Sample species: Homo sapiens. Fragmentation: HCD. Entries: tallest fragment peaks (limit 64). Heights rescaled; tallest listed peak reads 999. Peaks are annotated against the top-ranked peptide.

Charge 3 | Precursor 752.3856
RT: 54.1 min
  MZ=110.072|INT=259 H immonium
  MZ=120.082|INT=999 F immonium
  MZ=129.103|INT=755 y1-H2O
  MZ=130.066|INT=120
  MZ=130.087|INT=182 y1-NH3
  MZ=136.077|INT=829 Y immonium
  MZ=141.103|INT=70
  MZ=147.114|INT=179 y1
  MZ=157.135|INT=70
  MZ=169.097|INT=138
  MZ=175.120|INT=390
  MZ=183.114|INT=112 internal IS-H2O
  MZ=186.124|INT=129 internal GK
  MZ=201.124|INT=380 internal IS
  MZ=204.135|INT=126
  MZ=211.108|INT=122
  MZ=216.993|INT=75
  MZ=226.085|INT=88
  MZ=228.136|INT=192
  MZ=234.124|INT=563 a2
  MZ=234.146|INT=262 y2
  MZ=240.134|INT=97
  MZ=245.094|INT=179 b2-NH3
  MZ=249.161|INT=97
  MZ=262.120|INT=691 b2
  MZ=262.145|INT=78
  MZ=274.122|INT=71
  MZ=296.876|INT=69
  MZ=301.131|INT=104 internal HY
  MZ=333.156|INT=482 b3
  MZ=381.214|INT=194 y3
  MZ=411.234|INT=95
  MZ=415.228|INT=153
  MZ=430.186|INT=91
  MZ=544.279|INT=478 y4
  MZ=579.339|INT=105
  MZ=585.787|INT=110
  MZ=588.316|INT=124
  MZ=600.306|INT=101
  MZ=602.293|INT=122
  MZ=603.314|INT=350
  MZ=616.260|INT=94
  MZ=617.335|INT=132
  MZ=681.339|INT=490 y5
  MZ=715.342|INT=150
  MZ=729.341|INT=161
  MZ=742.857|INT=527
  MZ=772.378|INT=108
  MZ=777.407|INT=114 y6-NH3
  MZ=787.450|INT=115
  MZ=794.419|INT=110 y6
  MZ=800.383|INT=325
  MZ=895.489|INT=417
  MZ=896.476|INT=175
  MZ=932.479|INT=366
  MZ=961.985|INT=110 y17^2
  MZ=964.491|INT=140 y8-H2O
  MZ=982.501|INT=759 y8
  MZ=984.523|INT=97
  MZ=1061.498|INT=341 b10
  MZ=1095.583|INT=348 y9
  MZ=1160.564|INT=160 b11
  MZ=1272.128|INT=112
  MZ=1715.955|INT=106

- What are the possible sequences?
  {"NFALGKGDEEVISTLHYFSK": "near certain"}